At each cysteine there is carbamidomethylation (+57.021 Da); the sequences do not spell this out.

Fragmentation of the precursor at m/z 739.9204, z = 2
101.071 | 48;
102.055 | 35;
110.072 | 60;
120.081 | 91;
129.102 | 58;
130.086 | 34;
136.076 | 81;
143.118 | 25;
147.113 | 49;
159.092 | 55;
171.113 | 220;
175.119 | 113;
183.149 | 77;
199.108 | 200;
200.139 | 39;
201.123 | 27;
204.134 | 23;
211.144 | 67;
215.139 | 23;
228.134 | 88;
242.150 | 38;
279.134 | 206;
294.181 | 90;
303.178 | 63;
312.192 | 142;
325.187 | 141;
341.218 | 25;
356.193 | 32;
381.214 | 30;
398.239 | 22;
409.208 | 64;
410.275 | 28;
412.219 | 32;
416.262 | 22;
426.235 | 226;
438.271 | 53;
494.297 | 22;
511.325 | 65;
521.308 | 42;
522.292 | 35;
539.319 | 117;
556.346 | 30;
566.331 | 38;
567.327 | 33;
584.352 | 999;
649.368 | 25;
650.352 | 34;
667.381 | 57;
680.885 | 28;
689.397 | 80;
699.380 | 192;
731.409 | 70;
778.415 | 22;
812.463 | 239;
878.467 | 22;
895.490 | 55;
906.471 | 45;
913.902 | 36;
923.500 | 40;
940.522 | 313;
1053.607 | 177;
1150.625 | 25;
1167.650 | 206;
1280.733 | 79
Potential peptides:
1. TPLNLQIDPAIQR (prob. 0.99)
PTMs: none
Molecular formula: C65H111N19O20
Monoisotopic mass: 1477.8253 Da
Backbone bonds with an ion: 11 of 12
Residues whose order the peaks leave open: P9-A10
Fragment matches: imm Q 101.07 | a2 171.11 | y1 175.12 | int(PL-CO) 183.15 | b2 199.11 | int(LN-CO) 200.14 | int(PL) 211.14 | int(LN) 228.13 | int(LQ) 242.15 | b3-H2O 294.18 | y2 303.18 | b3 312.19 | int(PLN) 325.19 | int(LNL) 341.22 | int(NLQ) 356.19 | a4 398.24 | b4-NH3 409.21 | y3 416.26 | b4 426.24 | int(PLNL) 438.27 | a5 511.33 | b5-H2O 521.31 | b5-NH3 522.29 | b5 539.32 | int(PLNLQ) 566.33 | y5-NH3 567.33 | y5 584.35 | b6-H2O 649.37 | b6-NH3 650.35 | b6 667.38 | y12-NH3++ 680.89 | y12++ 689.40 | y6 699.38 | precursor-NH3++ 731.41 | y7 812.46 | b8-NH3 878.47 | b8 895.49 | y8-NH3 923.50 | y8 940.52 | y9 1053.61 | y10-NH3 1150.63 | y10 1167.65 | y11 1280.73

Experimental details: Sample: Homo sapiens. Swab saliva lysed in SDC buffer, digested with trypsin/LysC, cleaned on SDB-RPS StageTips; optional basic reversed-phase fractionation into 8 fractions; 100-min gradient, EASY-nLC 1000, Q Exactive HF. Sample details: material: saliva; clinical group: healthy; fraction: 1. Fragment ions were generated by HCD.